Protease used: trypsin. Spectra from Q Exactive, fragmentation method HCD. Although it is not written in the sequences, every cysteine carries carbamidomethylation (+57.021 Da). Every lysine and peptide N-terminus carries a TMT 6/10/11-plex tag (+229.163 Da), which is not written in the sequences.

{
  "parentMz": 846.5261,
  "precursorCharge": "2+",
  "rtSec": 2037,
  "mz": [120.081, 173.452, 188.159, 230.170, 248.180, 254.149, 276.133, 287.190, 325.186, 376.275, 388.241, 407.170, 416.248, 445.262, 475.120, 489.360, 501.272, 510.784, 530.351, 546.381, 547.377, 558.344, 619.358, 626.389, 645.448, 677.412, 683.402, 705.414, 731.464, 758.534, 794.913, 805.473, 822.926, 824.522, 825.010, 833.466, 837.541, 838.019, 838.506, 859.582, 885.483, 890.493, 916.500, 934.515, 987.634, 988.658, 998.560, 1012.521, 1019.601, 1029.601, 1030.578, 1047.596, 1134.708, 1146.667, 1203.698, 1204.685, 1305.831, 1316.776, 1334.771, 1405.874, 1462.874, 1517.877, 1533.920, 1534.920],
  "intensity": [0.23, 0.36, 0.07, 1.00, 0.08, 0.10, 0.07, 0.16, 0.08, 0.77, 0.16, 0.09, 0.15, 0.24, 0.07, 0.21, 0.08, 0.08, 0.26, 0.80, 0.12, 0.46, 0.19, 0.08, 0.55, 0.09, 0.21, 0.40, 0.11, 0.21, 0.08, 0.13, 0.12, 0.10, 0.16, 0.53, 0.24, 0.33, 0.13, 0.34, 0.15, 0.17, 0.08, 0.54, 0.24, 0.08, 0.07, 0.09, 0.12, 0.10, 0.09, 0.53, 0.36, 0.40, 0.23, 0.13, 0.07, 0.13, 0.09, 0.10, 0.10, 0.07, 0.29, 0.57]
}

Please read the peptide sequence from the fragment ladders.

The precursor sits at m/z 846.5261 with charge 2+, so the neutral mass is 1691.038 Da.

y series, read from the C-terminus, starting from water plus a proton (19.018):
y1 376.275: +357.257 = K(+229.16)
y2 489.360: +113.085 = L/I
y3 546.381: +57.021 = G
y4 645.448: +99.067 = V
y5 758.534: +113.086 = L/I
y6 859.582: +101.048 = T
y7 987.634: +128.052 = Q
y8 1134.708: +147.074 = F
y? 1405.874: +271.166 = residues not identified by this step
Whole peptide (MH+) minus the last y ion: 286.17 = G with the terminal +229.16

Series: b; read from: N-terminus; start: a proton (1.007):
b1 287.190: +286.183 = G with the terminal +229.16
b2 388.241: +101.051 = T
b3 445.262: +57.021 = G
b4 558.344: +113.082 = L/I
b5 705.414: +147.070 = F
b6 833.466: +128.052 = Q
b7 934.515: +101.049 = T
b8 1047.596: +113.081 = L/I
b9 1146.667: +99.071 = V
b10 1203.698: +57.031 = G
b11 1316.776: +113.078 = L/I
Subtracting water and the last b ion from MH+: 357.26 = K(+229.16)

The sequence assigned to this spectrum is GTGLFQTIVGLK, and its computed mass is 1691.039 Da. The steps do not tell L from I, so the letters chosen there are not shown by the ladders.

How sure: 99%
Annotation: y1 376.275 | y2 489.360 | y3 546.381 | y4 645.448 | y5 758.534 | y6 859.582 | y7 987.634 | y8 1134.708 | y11 1405.874 | b1 287.190 | b2 388.241 | b3 445.262 | b4 558.344 | b5 705.414 | b6 833.466 | b7 934.515 | b8 1047.596 | b9 1146.667 | b10 1203.698 | b11 1316.776 | b7-H2O 916.500 | b8-H2O 1029.601 | b8-NH3 1030.578 | a4 530.351 | a6 805.473 | a8 1019.601 | precursor-NH3++ 838.019 | internal FQ 276.133 | imm. F 120.081 | intact tag 230.170